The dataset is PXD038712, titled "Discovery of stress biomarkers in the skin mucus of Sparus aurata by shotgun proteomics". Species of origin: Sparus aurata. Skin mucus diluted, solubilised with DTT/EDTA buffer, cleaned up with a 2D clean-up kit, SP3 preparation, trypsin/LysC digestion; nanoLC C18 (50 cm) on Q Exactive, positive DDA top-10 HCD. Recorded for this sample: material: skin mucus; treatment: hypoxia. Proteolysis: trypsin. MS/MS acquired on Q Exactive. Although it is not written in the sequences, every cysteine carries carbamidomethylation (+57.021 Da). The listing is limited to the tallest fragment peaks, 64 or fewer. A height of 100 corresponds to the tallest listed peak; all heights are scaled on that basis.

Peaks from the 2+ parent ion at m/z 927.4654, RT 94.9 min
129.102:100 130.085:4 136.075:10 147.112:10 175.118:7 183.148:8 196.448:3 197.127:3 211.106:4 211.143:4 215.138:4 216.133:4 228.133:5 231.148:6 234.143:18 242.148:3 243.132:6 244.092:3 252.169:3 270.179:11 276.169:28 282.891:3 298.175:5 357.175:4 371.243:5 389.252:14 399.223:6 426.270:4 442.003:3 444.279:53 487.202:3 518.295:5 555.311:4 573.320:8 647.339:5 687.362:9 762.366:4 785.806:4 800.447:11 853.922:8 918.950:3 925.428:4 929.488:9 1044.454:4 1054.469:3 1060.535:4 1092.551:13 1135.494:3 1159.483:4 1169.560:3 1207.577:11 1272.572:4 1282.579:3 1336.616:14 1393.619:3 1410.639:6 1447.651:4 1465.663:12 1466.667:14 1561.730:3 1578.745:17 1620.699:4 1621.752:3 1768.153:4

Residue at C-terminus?
Lysine, written K.

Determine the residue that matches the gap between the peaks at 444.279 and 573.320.
The interval measures 129.041 and matches glutamate (E), residue mass 129.043.

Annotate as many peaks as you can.
129.102 = y_1-H2O, 130.085 = y_1-NH3, 136.075 = imm(Y), 147.112 = y_1, 183.148 = internal PL-CO, 211.143 = internal PL, 215.138 = internal LE-CO, 216.133 = y_2-H2O, 228.133 = internal LN, 234.143 = y_2, 243.132 = internal LE, 244.092 = internal NE, 276.169 = b_2, 298.175 = internal PLS, 357.175 = internal ELN, 371.243 = b_3-H2O, 389.252 = b_3, 426.270 = y_4-H2O, 444.279 = y_4, 487.202 = internal LEED, 518.295 = b_4, 555.311 = y_5-H2O, 573.320 = y_5, 647.339 = b_5, 687.362 = y_6, 762.366 = b_6, 800.447 = y_7, 853.922 = y_14 2+, 918.950 = p-NH3 2+, 925.428 = b_7, 929.488 = y_8, 1054.469 = b_8, 1092.551 = y_9, 1207.577 = y_10, 1336.616 = y_11, 1393.619 = b_11-NH3, 1410.639 = b_11, 1447.651 = y_12-H2O, 1465.663 = y_12, 1466.667 = y_12 13C, 1561.730 = y_13-NH3, 1578.745 = y_13

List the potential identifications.
FKLEEDYELNEPLSK (prob. 99%)
Probable second peptide in the scan: ASQSSLYANGIAYNAIDGNHANNFDR (3+, m/z 928.43): 175.118 = y_1, 1044.454 = y_9, 1159.483 = y_10, 1272.572 = y_11, 1620.699 = y_14